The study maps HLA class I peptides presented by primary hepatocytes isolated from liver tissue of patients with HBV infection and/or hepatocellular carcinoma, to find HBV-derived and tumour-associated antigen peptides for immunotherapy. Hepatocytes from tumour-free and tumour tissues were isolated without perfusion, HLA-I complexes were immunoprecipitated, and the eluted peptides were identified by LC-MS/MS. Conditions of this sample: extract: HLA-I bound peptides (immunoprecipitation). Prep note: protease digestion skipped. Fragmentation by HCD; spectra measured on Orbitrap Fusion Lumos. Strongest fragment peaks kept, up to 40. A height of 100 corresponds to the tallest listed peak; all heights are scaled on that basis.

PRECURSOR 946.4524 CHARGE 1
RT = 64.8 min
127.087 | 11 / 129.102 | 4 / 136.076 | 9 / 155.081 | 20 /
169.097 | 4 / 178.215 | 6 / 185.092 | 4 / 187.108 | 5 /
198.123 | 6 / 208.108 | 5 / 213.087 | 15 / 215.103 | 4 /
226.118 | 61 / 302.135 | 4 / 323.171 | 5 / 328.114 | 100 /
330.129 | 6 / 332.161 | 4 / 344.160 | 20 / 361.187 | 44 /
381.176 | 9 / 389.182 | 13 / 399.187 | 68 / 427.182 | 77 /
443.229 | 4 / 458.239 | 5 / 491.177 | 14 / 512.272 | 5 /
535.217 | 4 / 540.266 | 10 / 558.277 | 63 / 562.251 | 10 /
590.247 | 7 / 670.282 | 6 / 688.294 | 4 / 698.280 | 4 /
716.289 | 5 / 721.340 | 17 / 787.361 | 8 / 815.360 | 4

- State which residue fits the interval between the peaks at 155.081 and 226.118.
  The residue matching the gap of 71.037 is alanine (A), residue mass 71.037.

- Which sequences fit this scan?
  #1 GPAYPDDVL (0.99)

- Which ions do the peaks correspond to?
  127.087  a2
136.076  imm(Y)
155.081  b2
198.123  a3
226.118  b3
328.114  internal PDD
330.129  internal DDV
332.161  internal PAY
361.187  a4
389.182  b4
427.182  internal PDDV
491.177  internal YPDD
540.266  y5-H2O
558.277  y5
688.294  a7
698.280  b7-H2O
716.289  b7
721.340  y6
787.361  a8
815.360  b8

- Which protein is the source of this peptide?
  Nuclear factor of activated T-cells, cytoplasmic 2 (NFATC2, Q13469), residues 57 to 65.

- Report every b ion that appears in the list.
  b2, b3, b4, b7 and b8.